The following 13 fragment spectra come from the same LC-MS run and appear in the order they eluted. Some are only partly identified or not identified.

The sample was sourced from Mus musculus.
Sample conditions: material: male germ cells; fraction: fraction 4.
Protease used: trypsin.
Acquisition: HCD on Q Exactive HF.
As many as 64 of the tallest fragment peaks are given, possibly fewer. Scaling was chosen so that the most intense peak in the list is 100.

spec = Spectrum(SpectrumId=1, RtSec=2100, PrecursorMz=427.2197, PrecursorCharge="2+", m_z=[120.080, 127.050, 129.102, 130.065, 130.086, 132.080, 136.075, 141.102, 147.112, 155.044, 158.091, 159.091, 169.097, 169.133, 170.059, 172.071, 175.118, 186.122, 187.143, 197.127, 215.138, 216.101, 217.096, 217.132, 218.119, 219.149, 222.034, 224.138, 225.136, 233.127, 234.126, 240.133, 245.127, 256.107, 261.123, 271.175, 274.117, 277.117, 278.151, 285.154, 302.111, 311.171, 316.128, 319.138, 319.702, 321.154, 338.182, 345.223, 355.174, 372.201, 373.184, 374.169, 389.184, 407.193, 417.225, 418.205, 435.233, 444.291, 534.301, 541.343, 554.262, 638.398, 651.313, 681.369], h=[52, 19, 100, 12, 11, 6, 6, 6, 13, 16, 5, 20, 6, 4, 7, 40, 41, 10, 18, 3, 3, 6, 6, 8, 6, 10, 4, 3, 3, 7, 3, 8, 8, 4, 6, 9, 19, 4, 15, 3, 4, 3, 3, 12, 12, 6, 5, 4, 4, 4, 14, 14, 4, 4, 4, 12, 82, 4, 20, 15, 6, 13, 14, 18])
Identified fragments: 175.118 (y1); 338.182 (y2); 435.233 (y3); 534.301 (y4); 681.369 (y5); 172.071 (b2); 319.138 (b3); 418.205 (b4); 158.091 (y1-NH3); 321.154 (y2-NH3); 417.225 (y3-H2O); 155.044 (b2-NH3); 302.111 (b3-NH3); 120.080 (Imm-F); 136.075 (Imm-Y)
What it could be:
* GNFVPYR selected as M+1: 0.99
Calculated monoisotopic mass: 851.4290 Da
Share of listed intensity explained: 40%
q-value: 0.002
Observed mass: 852.425 Da (M+1 peak)

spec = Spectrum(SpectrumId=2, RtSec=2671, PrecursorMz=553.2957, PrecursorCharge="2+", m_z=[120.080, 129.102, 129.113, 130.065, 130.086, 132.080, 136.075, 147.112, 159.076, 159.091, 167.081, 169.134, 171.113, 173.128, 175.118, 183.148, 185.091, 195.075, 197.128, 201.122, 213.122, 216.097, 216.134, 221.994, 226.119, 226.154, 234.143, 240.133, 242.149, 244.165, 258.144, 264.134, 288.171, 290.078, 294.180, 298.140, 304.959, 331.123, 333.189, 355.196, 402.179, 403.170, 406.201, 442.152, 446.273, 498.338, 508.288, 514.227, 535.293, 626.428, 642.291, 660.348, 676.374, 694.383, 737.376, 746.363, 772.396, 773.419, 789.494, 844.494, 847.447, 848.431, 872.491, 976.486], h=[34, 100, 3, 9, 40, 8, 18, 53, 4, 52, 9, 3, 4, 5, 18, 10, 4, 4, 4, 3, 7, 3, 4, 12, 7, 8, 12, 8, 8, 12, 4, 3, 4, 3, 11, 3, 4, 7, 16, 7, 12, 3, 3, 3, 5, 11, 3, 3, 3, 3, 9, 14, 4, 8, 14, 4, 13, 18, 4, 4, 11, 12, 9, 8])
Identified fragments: 147.112 (y1); 333.189 (y2); 446.273 (y3); 847.447 (y6); 976.486 (y7); 258.144 (b2); 772.396 (b6); 129.102 (y1-H2O); 130.086 (y1-NH3); 240.133 (b2-H2O); 514.227 (b4-NH3); 642.291 (b5-NH3); 402.179 (internal C(+57.02)LQ); 159.091 (Imm-W)
What it could be:
* KEC(+57.02)LQLWK selected as M+1: 0.98
Calculated monoisotopic mass: 1103.5798 Da
Share of listed intensity explained: 47%
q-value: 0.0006
Observed mass: 1104.577 Da (M+1 peak)

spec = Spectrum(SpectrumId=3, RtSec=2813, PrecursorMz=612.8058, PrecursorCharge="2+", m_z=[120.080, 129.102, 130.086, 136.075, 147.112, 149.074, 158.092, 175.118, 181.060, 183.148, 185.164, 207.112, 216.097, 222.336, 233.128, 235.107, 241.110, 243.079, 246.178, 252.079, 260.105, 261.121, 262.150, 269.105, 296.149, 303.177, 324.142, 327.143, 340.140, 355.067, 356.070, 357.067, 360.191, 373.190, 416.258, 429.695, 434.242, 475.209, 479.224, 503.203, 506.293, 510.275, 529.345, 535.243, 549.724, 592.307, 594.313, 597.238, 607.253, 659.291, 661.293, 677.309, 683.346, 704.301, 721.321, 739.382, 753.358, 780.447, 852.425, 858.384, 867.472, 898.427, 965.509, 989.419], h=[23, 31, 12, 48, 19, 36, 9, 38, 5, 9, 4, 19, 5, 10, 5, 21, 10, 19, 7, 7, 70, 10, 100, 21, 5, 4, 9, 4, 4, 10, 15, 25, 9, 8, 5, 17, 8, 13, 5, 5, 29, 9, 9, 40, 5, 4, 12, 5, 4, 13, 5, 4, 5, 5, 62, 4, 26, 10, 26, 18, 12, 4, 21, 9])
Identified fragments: 147.112 (y1); 246.178 (y2); 506.293 (y4); 753.358 (y6); 852.425 (y7); 965.509 (y8); 260.105 (b2); 373.190 (b3); 129.102 (y1-H2O); 130.086 (y1-NH3); 243.079 (b2-NH3); 360.191 (internal PYV); 136.075 (Imm-Y)
What it could be:
* MQIVSC(+57.02)PYVK: 0.99
Calculated monoisotopic mass: 1223.6043 Da
Mass error: -5.9 ppm
Share of listed intensity explained: 32%
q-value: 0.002
Observed mass: 1223.597 Da

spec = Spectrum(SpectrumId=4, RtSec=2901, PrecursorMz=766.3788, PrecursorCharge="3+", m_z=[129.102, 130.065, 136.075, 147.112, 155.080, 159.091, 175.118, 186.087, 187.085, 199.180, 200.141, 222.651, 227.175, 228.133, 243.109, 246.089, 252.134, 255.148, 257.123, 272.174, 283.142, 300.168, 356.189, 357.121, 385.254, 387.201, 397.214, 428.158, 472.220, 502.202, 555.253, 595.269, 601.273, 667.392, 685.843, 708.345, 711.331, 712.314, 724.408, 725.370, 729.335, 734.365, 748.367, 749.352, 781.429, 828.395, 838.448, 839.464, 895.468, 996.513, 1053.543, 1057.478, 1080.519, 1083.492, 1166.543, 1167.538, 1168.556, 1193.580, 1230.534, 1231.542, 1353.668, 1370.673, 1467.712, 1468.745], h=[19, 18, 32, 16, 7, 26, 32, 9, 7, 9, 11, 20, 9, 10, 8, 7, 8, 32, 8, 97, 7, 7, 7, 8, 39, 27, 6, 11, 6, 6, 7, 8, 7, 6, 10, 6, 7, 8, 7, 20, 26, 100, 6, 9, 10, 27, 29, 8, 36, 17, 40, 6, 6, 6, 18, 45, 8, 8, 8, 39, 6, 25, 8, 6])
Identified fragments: 175.118 (y1); 385.254 (y3); 667.392 (y6); 724.408 (y7); 781.429 (y8); 838.448 (y9); 895.468 (y10); 996.513 (y11); 1053.543 (y12); 1370.673 (y15); 685.843 (y15 2+); 1467.712 (y16); 734.365 (y16 2+); 228.133 (b2); 601.273 (b7); 729.335 (b8); 828.395 (b9); 725.370 (y16-H2O 2+); 711.331 (b8-H2O); 712.314 (b8-NH3); 200.141 (a2); 155.080 (internal PG); 186.087 (internal QG); 243.109 (internal QGG); 246.089 (internal GGM); 252.134 (internal PPG); 257.123 (internal AGQ); 356.189 (internal AGQV); 472.220 (internal PPGYG); 136.075 (Imm-Y)
What it could be:
* VQGGMAGQVPPGYGTGGGGGPQPLR selected as M+2: 0.99
Calculated monoisotopic mass: 2294.1226 Da
Share of listed intensity explained: 52%
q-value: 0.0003
Observed mass: 2296.115 Da (M+2 peak)

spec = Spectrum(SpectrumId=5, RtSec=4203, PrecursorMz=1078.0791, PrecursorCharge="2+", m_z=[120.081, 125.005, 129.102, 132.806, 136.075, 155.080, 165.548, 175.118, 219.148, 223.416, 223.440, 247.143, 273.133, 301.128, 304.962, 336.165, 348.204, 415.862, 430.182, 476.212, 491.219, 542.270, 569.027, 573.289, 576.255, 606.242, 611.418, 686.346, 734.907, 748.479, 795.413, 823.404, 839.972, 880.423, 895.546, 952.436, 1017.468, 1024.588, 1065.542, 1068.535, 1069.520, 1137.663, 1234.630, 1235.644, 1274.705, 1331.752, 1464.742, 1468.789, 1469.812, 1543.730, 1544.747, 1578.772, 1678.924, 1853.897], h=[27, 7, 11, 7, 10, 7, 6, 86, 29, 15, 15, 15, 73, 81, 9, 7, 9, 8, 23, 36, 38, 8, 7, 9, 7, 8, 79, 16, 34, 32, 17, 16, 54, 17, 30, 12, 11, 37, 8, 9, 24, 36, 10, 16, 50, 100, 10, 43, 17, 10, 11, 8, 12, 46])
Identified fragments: 175.118 (y1); 611.418 (y5); 748.479 (y6); 895.546 (y7); 1024.588 (y8); 1137.663 (y9); 1331.752 (y11); 1468.789 (y12); 734.907 (y12 2+); 1678.924 (y14); 839.972 (y14 2+); 247.143 (b2); 476.212 (b4); 686.346 (b6); 823.404 (b7); 880.423 (b8); 1017.468 (b9); 1543.730 (b13); 219.148 (a2); 795.413 (a7); 120.081 (Imm-F)
What it could be:
* VFNDPIHGHIEFHPLLIR selected as M+1: 0.99
Calculated monoisotopic mass: 2153.1534 Da
Share of listed intensity explained: 56%
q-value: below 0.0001
Observed mass: 2154.144 Da (M+1 peak)

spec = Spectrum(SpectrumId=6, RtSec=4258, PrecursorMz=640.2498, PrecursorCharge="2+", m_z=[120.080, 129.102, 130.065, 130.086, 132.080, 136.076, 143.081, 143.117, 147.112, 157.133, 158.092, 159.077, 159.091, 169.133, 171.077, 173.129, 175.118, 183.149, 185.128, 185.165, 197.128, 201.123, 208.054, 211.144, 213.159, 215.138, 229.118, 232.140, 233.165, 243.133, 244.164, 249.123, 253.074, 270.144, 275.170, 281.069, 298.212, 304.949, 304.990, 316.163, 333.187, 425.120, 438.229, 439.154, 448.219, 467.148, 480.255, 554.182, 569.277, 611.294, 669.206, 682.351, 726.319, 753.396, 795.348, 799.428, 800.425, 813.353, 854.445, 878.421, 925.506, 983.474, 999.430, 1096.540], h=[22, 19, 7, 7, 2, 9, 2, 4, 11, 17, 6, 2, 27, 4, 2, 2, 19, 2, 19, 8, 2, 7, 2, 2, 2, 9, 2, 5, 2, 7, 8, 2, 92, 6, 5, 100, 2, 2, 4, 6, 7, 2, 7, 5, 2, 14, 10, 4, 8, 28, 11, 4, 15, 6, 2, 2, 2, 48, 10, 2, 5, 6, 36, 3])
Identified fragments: 175.118 (y1); 232.140 (y2); 333.187 (y3); 480.255 (y4); 611.294 (y5); 726.319 (y6); 813.353 (y7); 999.430 (y8); 281.069 (b2); 467.148 (b3); 554.182 (b4); 669.206 (b5); 158.092 (y1-NH3); 316.163 (y3-NH3); 795.348 (y7-H2O); 253.074 (a2); 439.154 (a3); 159.077 (internal TG); 249.123 (internal FT); 120.080 (Imm-F); 159.091 (Imm-W)
What it could be:
* C(+39.99)HWSDMFTGR: 0.75
* something else: 0.25
Observed mass: 1278.485 Da

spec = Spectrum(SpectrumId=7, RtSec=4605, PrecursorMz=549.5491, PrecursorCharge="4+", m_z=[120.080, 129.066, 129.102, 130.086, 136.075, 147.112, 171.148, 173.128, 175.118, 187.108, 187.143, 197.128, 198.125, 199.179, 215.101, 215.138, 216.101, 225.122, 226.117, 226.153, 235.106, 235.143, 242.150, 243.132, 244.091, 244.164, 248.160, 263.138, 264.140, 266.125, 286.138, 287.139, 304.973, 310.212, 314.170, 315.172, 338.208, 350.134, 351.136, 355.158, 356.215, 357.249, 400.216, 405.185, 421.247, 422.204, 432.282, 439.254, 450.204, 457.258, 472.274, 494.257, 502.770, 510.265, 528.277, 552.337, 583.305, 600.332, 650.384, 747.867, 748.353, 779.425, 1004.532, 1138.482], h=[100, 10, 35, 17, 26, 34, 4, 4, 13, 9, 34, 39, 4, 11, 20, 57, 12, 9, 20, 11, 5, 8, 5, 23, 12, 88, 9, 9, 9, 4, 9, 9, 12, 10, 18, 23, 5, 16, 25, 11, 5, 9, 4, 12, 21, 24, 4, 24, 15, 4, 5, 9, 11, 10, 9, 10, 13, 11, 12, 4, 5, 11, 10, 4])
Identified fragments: 147.112 (y1); 244.164 (y2); 357.249 (y3); 472.274 (y4); 600.332 (y5); 243.132 (b2); 356.215 (b3); 457.258 (b4); 129.102 (y1-H2O); 130.086 (y1-NH3); 226.153 (y2-H2O); 583.305 (y5-NH3); 747.867 (y14-NH3 2+); 225.122 (b2-H2O); 338.208 (b3-H2O); 439.254 (b4-H2O); 552.337 (b5-H2O); 215.138 (a2); 242.150 (internal LQ); 244.091 (internal QD); 266.125 (internal HQ); 120.080 (Imm-F)
What it could be:
* EILTLLQGVHQGTGFQDIPK selected as M+1: 0.90
Calculated monoisotopic mass: 2193.1794 Da
Share of listed intensity explained: 47%
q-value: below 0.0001
Observed mass: 2194.167 Da (M+1 peak)

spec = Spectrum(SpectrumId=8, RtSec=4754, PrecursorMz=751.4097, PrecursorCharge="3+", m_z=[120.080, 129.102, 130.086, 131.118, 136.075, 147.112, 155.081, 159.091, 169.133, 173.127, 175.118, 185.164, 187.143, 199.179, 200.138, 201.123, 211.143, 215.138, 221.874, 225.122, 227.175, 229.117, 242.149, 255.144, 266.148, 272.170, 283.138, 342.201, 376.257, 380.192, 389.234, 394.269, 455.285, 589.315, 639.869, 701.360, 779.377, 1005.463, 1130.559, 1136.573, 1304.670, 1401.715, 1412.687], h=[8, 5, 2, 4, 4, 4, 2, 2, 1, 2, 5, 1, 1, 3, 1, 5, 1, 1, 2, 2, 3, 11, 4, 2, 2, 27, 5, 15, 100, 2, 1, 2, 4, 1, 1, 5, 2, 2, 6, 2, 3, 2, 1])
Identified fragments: 175.118 (y1); 272.170 (y2); 779.377 (y7); 1136.573 (y10); 1304.670 (y12); 1401.715 (y13); 701.360 (y13 2+); 229.117 (b2); 342.201 (b3); 455.285 (b4); 255.144 (y2-NH3); 201.123 (a2); 266.148 (internal PPA); 283.138 (internal PGQ); 380.192 (internal PGQP); 120.080 (Imm-F)
What it could be:
* DLLLLPGQPPAPIFPSAHDPR selected as M+1: 0.90
Calculated monoisotopic mass: 2250.2161 Da
Share of listed intensity explained: 38%
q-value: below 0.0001
Observed mass: 2251.207 Da (M+1 peak)

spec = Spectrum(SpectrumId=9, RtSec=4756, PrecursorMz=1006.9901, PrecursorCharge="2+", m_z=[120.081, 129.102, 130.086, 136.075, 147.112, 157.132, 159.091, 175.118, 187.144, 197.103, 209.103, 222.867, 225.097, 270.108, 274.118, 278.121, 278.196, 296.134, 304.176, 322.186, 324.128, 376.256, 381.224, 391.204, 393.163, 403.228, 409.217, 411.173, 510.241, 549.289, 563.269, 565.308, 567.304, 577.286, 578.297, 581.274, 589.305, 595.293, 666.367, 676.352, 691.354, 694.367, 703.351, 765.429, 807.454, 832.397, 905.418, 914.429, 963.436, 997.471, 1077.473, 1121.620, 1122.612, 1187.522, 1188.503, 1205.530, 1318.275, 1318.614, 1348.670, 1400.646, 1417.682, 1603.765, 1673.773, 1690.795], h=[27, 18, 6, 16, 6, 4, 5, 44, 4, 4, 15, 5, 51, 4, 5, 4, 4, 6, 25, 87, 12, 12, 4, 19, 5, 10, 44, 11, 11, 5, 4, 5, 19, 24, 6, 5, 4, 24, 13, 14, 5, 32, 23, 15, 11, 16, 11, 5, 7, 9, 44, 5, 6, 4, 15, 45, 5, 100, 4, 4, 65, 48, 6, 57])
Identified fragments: 175.118 (y1); 403.228 (y3); 589.305 (y4); 703.351 (y5); 832.397 (y6); 963.436 (y7); 1077.473 (y8); 1205.530 (y9); 1318.614 (y10); 1417.682 (y11); 1603.765 (y12); 1690.795 (y13); 914.429 (y14 2+); 322.186 (b3); 409.217 (b4); 595.293 (b5); 694.367 (b6); 807.454 (b7); 1187.522 (y9-H2O); 1188.503 (y9-NH3); 1400.646 (y11-NH3); 1673.773 (y13-NH3); 905.418 (y14-H2O 2+); 304.176 (b3-H2O); 391.204 (b4-H2O); 577.286 (b5-H2O); 676.352 (b6-H2O); 157.132 (a2); 381.224 (a4); 567.304 (a5); 666.367 (a6); 197.103 (internal HS-CO); 209.103 (internal AH); 225.097 (internal HS); 274.118 (internal SW); 278.121 (internal AHS-H2O); 296.134 (internal AHS); 393.163 (internal HSW-H2O); 411.173 (internal HSW); 510.241 (internal HSWV); 159.091 (Imm-W)
What it could be:
* LAHSWVLQNMENWVER selected as M+1: 0.99
Calculated monoisotopic mass: 2010.9734 Da
Share of listed intensity explained: 83%
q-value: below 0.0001
Observed mass: 2011.966 Da (M+1 peak)

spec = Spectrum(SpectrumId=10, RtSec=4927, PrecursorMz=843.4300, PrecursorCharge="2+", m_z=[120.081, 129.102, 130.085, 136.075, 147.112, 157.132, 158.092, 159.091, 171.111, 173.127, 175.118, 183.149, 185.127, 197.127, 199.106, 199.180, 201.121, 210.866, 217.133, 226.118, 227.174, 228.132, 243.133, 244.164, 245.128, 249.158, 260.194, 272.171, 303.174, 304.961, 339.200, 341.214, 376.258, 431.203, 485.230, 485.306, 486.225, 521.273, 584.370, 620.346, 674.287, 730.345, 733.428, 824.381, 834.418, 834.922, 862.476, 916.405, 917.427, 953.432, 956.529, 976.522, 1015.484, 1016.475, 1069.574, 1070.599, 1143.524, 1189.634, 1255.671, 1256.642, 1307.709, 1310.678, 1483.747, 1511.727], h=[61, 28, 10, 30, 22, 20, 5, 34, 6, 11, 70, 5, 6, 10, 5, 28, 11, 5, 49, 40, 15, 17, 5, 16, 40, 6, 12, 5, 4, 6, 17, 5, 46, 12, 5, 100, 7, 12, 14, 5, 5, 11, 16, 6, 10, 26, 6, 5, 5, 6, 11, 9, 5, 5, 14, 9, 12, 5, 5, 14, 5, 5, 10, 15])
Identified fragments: 175.118 (y1); 303.174 (y2); 521.273 (y4); 620.346 (y5); 733.428 (y6); 862.476 (y7); 730.345 (y12 2+); 227.174 (b2); 341.214 (b3); 824.381 (b7); 953.432 (b8); 1511.727 (b13); 158.092 (y1-NH3); 1143.524 (y9-NH3); 199.180 (a2); 1483.747 (a13); 834.418 (p-H2O 2+); 834.922 (p-NH3 2+); 120.081 (Imm-F)
What it could be:
* LLNNAFEELVAFQR plus a sodium ion in place of a proton (+21.982 Da), site not determined: 0.90
Observed mass: 1684.845 Da

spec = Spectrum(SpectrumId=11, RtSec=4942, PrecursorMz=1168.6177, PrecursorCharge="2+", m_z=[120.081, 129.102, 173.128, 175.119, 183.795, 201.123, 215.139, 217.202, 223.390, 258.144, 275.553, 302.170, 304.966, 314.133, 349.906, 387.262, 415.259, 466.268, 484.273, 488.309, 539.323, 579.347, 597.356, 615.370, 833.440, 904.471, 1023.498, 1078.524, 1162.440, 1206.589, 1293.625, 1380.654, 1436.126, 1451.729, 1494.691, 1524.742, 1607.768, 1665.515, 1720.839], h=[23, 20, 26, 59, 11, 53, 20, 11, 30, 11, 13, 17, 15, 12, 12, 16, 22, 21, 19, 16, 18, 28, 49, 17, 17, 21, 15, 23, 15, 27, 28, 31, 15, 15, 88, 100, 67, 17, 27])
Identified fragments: 175.119 (y1); 833.440 (y7); 904.471 (y8); 1078.524 (y10); 1206.589 (y11); 1293.625 (y12); 1380.654 (y13); 1494.691 (y14); 1607.768 (y15); 1720.839 (y16); 201.123 (b2); 415.259 (b4); 615.370 (b6); 484.273 (b5-H2O); 597.356 (b6-H2O); 173.128 (a2); 387.262 (a4); 215.139 (internal LT); 302.170 (internal LTS)
What it could be:
* SILTSLLLNSSQSSASEETVLR selected as M+1: 0.99
Calculated monoisotopic mass: 2334.2278 Da
Share of listed intensity explained: 60%
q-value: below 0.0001
Observed mass: 2335.221 Da (M+1 peak)

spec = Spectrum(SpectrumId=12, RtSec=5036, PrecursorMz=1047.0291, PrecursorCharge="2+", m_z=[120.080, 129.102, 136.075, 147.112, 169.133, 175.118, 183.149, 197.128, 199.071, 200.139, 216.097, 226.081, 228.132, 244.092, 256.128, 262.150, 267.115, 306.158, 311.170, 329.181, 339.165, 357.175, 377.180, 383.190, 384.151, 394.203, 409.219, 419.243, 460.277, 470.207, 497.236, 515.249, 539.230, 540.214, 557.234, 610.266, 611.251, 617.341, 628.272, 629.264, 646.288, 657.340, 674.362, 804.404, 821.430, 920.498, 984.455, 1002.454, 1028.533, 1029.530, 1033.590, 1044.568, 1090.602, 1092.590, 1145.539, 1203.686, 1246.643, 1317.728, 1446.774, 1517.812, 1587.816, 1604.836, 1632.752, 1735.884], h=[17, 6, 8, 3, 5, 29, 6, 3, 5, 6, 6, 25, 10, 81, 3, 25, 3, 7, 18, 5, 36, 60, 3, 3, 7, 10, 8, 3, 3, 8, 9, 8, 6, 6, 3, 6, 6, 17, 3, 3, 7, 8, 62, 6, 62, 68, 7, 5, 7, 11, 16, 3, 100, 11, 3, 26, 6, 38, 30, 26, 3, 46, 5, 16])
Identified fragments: 175.118 (y1); 306.158 (y2); 419.243 (y3); 617.341 (y5); 674.362 (y6); 821.430 (y7); 920.498 (y8); 1033.590 (y9); 1090.602 (y10); 1203.686 (y11); 1317.728 (y12); 1446.774 (y13); 1517.812 (y14); 1604.836 (y15); 1735.884 (y16); 244.092 (b2); 357.175 (b3); 646.288 (b6); 1002.454 (b9); 657.340 (y6-NH3); 804.404 (y7-NH3); 1587.816 (y15-NH3); 226.081 (b2-H2O); 339.165 (b3-H2O); 470.207 (b4-H2O); 557.234 (b5-H2O); 628.272 (b6-H2O); 216.097 (a2); 329.181 (a3); 200.139 (internal NL-CO); 228.132 (internal NL); 256.128 (internal GPT); 120.080 (Imm-F)
What it could be:
* ENLMSAENLGIVFGPTLMR selected as M+1: 0.99
Calculated monoisotopic mass: 2091.0493 Da
Share of listed intensity explained: 80%
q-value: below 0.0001
Observed mass: 2092.044 Da (M+1 peak)

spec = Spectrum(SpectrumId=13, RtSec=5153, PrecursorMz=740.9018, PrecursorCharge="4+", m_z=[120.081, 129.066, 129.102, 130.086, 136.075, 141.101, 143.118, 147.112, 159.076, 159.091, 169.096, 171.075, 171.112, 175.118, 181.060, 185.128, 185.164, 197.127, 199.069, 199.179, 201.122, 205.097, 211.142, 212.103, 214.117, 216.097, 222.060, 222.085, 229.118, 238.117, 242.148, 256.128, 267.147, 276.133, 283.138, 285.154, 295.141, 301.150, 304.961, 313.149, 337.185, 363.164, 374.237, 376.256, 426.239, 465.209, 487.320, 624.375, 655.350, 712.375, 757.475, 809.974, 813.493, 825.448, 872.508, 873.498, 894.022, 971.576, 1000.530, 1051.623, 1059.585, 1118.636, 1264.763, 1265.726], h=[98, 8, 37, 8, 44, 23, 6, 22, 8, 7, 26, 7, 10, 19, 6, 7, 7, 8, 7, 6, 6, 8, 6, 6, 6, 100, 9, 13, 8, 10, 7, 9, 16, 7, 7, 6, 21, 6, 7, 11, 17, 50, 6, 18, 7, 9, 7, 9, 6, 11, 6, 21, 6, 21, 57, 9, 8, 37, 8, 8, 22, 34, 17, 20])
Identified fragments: 147.112 (y1); 374.237 (y3); 487.320 (y4); 624.375 (y5); 1264.763 (y11); 809.974 (y15 2+); 894.022 (y17 2+); 214.117 (b3); 301.150 (b4); 129.102 (y1-H2O); 130.086 (y1-NH3); 283.138 (b4-H2O)
What it could be:
* GGVSSPSGALASAEPAPASVTLAELLHLVQK selected as M+3: 0.90
Calculated monoisotopic mass: 2956.5870 Da
Share of listed intensity explained: 15%
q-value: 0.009
Observed mass: 2959.578 Da (M+3 peak)